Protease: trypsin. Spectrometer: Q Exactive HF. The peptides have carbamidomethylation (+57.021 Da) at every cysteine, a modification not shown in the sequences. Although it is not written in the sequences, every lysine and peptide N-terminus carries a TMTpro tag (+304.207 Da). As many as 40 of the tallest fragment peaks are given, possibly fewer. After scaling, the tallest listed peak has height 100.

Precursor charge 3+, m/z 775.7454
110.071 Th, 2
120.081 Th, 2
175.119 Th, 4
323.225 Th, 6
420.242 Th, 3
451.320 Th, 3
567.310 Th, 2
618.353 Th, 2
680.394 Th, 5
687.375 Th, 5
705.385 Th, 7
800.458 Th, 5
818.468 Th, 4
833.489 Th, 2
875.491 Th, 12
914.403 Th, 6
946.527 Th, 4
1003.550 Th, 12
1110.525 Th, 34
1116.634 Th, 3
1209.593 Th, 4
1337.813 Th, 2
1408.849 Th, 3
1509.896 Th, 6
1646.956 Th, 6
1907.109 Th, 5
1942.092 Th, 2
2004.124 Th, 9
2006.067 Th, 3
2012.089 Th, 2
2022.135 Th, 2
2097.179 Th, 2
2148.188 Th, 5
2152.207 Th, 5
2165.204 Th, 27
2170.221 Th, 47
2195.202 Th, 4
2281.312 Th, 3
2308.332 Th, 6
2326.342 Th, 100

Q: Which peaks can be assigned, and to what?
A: 175.119: y(1) +R | 914.403: y(7) | 1110.525: y(9) +PV | 1209.593: y(10) +V | 618.353: b(5) | 705.385: b(6) +S | 818.468: b(7) +L | 875.491: b(8) +G | 946.527: b(9) +A | 1003.550: b(10) +G | 1116.634: b(11) +L | 687.375: b(6)-H2O | 800.458: b(7)-H2O

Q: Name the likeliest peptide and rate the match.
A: {"AGAGGSLGAGLVPVSSELCYR": 0.99}

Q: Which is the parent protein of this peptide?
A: Phosphatidylinositol 3,4,5-trisphosphate-dependent Rac exchanger 1 protein (Prex1, A0A8I6GLR6), residues 1541 to 1561; it is shared, with other genes numbering 1.

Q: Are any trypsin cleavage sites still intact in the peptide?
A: None present.